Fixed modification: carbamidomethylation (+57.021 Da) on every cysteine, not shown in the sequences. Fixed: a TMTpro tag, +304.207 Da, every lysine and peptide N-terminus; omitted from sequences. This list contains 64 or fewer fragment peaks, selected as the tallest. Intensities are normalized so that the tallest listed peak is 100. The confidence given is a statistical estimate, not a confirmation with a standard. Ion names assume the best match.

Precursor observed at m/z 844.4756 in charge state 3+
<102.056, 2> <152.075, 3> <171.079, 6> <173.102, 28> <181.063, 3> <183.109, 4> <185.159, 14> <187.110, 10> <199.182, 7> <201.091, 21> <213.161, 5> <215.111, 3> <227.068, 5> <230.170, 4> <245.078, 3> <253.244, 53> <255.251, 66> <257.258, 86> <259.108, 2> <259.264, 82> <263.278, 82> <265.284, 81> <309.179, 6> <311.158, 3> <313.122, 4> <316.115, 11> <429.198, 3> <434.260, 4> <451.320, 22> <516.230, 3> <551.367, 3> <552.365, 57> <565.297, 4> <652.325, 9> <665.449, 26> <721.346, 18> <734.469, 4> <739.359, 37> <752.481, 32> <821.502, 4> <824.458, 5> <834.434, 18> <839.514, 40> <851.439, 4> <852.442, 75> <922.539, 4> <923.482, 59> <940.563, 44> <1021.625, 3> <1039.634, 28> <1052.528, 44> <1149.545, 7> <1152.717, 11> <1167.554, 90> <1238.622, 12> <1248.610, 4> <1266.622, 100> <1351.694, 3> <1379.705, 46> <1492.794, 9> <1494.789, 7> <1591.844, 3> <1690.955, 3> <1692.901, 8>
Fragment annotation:
- y1 +K, 451.320
- y2 +T, 552.365
- y3 +L, 665.449
- y4 +S, 752.481
- y5 +S, 839.514
- y6 +T, 940.563
- y7 +V, 1039.634
- y8 +I, 1152.717
- b1 +E, 434.260
- b2 +M, 565.297
- b3 +S, 652.325
- b4 +S, 739.359
- b5 +I, 852.442
- b6 +A, 923.482
- b7 +E, 1052.528
- b8 +D, 1167.554
- b9 +V, 1266.622
- b10 +I, 1379.705
- b11 +I, 1492.794
- b12 +V, 1591.844
- b13 +T, 1692.901
- y4-18, 734.469
- y5-18, 821.502
- y6-18, 922.539
- y7-18, 1021.625
- b4-18, 721.346
- b5-18, 834.434
- b8-18, 1149.545
- b9-18, 1248.610
- a9, 1238.622
- internal VI, 213.161
- internal ED-18, 227.068
- internal ED, 245.078
- internal AED, 316.115
- internal IAED, 429.198
- E immonium, 102.056
Match: EMSSIAEDVIIVTSSLTK
Match confidence: 0.99
Mods: only the fixed ones
Elemental formula: C98[13C]14H193N21[15N]4O37S
Theoretical neutral mass: 2530.4061 Da
Mass error: -0.4 ppm
Matched intensity: 59%
Cleavages seen: 17 of 17
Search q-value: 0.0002
Protein: Coatomer subunit gamma (Copg1, G3HID3)
Protein's organism: Cricetulus griseus
Neutral mass: 2530.405 Da
Stretches of unproven order: none

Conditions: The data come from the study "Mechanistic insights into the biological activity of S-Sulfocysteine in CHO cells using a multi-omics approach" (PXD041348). Species of origin: Cricetulus griseus. The study examines how S-sulfocysteine, a cysteine derivative used in feeds, is taken up and metabolized by antibody-producing CHO-K1 GS cells during a fed-batch process. Cells fed cysteine or S-sulfocysteine were sampled over culture days for metabolomics and TMT-based proteomics. These runs are high-pH fractions of one TMT-multiplexed day-10 proteome sample. Conditions of this sample: run type: fraction series; strain: CHO-K1 GS; material: cells; extract: tryptic peptides, high pH reversed-phase fraction; fraction: fraction 3. The peptides come from proteins digested with trypsin. Spectra were acquired on timsTOF Pro.